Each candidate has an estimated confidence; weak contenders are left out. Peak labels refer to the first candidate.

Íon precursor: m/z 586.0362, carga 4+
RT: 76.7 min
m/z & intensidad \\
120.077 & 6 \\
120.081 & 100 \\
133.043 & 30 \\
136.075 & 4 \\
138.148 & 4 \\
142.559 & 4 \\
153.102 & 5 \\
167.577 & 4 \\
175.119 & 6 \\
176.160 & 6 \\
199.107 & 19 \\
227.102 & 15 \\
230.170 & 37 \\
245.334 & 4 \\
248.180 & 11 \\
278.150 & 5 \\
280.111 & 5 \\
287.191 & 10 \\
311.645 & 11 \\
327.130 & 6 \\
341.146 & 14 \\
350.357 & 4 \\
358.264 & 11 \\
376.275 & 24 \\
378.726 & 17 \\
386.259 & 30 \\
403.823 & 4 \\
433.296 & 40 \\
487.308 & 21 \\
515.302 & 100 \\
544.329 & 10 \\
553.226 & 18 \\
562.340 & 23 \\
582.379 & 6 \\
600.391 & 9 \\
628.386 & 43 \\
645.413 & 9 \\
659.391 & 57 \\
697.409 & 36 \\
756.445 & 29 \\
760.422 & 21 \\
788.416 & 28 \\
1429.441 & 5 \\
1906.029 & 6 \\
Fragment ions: 376.28 = y1 +K[TMT6plex]; 433.30 = y2 +G; 562.34 = y3 +E; 659.39 = y4 +P; 756.45 = y5 +P; 378.73 = y5^2; 287.19 = b1 +[TMT6plex]-G; 386.26 = b2 +V; 515.30 = b3 +E; 628.39 = b4 +L; 788.42 = b5 +C[Carbamidomethyl]; 544.33 = y3-18; 358.26 = a2; 487.31 = a3; 600.39 = a4; 760.42 = a5; 199.11 = int. PE-28; 227.10 = int. PE; 341.15 = int. PEN; 120.08 = Imm-F; 133.04 = Imm-C(cam); 230.17 = intact tag
Candidates, best first:
#1 [TMT6plex]-GVELC[Carbamidomethyl]FPENET[Phospho]PPEGK[TMT6plex] [0.99]
Mods: a TMT 6/10/11-plex tag on the N-terminus, carbamidomethylation on C5, phosphorylation on T11 and a TMT 6/10/11-plex tag on K16
Chemical formula: C94[13C]8H160N21[15N]2O35PS
Monoisotopic mass: 2340.1115 Da
Mass error: +1.8 ppm
Explained intensity: 80%
Species: Homo sapiens
Order not fixed by the main ion series: F6-T11

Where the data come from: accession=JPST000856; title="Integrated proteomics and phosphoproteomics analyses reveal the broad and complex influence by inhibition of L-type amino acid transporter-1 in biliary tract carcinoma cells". organism=Homo sapiens. Sample details: strain: KKU-213; material: biliary tract cancer cells; extract: IMAC phosphopeptide enrichment. The digestion used trypsin. Measured on Q Exactive.